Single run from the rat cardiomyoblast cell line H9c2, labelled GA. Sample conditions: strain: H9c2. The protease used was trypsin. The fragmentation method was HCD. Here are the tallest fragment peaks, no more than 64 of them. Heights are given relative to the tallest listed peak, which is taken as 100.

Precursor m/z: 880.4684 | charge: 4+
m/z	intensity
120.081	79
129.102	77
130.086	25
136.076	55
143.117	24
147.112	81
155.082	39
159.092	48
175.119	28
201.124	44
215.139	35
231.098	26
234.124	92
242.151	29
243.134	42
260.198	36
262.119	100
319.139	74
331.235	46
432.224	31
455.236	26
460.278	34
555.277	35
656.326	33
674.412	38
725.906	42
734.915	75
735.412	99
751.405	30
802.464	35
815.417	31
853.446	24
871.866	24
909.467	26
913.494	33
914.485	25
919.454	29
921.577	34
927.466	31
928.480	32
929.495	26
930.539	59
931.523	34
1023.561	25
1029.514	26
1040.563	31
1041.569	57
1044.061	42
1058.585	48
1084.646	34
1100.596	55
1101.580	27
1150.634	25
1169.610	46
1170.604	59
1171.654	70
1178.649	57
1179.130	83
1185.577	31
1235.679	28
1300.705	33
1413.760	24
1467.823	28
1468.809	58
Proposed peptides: {"NFGISVTEAMLGVITEADKEIELQQQTIEALK": "almost certain"}
Modified residues: none
Elemental formula: C154H256N38O53S
Precursor mass error: +6.2 ppm
Cleavages seen: 17 of 31
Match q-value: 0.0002
Neutral mass: 3517.844 Da
Residues the ladder does not order: N1-F2, S5-A9, M10-L11, G12-V13, T15-I21, T27-I28
Marked peaks:
120.081  imm(F)
129.102  y1-H2O
130.086  y1-NH3
147.112  y1
201.124  internal IS
215.139  internal IT
231.098  internal TE
234.124  a2
242.151  internal LQ
243.134  internal EI
260.198  y2
262.119  b2
319.139  b3
331.235  y3
432.224  b4
460.278  y4
674.412  y6
802.464  y7
913.494  y8-NH3
919.454  b9
930.539  y8
1040.563  y9-H2O
1041.569  y9-NH3
1044.061  y18++
1058.585  y9
1100.596  y19++
1169.610  y21-H2O++
1171.654  y10
1178.649  y21++
1300.705  y11